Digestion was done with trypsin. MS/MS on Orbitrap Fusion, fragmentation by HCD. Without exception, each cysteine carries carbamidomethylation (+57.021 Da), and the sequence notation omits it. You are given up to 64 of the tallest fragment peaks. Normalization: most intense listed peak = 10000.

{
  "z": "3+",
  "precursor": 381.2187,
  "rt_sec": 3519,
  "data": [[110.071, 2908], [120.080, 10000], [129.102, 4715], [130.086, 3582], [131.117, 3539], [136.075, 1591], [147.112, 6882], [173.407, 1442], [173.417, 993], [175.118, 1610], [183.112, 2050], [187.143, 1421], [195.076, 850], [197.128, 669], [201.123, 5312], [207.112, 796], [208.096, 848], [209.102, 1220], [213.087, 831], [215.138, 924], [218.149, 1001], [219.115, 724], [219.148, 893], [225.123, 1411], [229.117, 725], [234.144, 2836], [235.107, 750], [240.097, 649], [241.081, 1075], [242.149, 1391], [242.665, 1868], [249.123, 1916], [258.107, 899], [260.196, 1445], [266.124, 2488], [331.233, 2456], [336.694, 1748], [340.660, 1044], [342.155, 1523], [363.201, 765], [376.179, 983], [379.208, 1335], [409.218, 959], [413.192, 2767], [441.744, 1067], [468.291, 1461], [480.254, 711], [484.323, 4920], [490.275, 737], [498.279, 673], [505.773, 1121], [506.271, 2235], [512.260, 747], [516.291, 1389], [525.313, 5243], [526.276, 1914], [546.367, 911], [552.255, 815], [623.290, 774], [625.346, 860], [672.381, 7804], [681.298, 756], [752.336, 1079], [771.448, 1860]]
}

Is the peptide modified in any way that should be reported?
No, none to report.

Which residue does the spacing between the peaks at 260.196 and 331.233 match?
Measured gap 71.037 versus residue mass 71.037: a match to alanine (A).

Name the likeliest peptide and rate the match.
LQEVFGHAIK
How sure: 0.99
Close rivals: nothing close

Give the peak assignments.
Imm-H at 110.07 | Imm-F at 120.08 | y1-18 at 129.10 | y1-17 at 130.09 | y1 at 147.11 | internal EV-28 at 201.12 | internal HA at 209.10 | b2-17 at 225.12 | internal EV at 229.12 | internal QE-18 at 240.10 | b2 at 242.15 | internal QE at 258.11 | y2 at 260.20 | internal GHA at 266.12 | y3 at 331.23 | y6^2+ at 336.69 | internal FGH at 342.16 | internal GHAI at 379.21 | internal FGHA at 413.19 | y8-18^2+ at 441.74 | y4 at 468.29 | y9-18^2+ at 505.77 | y9-17^2+ at 506.27 | y5 at 525.31 | y6 at 672.38 | y7 at 771.45

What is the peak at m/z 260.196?
m/z 260.196 represents y2, namely the last 2 residues (IK), charge 1+.

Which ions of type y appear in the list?
y1, y2, y3, y4, y5, y6 and y7.

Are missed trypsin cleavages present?
It has none.

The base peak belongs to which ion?
For m/z 120.080, the assignment is Imm-F: the immonium ion of phenylalanine.